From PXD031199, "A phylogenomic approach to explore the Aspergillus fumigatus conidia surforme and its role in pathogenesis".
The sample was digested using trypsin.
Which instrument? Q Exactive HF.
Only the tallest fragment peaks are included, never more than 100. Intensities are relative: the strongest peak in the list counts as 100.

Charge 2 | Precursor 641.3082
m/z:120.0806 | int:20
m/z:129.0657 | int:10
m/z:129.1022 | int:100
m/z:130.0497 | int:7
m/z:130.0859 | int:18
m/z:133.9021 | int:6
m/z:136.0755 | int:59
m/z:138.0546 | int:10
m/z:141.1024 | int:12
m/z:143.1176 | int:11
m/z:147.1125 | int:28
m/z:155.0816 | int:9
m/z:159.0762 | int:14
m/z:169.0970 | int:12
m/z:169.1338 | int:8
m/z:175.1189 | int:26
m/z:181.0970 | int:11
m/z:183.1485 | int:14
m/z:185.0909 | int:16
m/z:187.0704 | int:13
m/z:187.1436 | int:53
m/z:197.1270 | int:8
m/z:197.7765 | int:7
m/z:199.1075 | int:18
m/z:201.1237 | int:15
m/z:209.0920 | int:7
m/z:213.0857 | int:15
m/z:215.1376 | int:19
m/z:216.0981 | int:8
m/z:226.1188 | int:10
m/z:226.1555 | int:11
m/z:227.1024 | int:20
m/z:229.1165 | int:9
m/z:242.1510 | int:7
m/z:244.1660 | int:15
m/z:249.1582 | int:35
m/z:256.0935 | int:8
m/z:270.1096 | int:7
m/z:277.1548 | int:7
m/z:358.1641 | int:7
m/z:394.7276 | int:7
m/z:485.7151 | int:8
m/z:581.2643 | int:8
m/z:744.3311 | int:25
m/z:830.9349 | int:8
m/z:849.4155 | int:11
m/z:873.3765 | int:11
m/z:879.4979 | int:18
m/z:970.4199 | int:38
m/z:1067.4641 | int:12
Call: TIPPEYGYGER 0.99
Mods: none
Backbone bonds with an ion: 6 of 10
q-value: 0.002
Specificity: one end was not made by the enzyme
Stretches of unproven order: T1-I2, G7-E10
Ions assigned:
136.0755 Imm-Y
175.1189 y1
187.1436 a2
197.1270 b2-H2O
215.1376 b2
485.7151 y8++
581.2643 y5
744.3311 y6
873.3765 y7
970.4199 y8
1067.4641 y9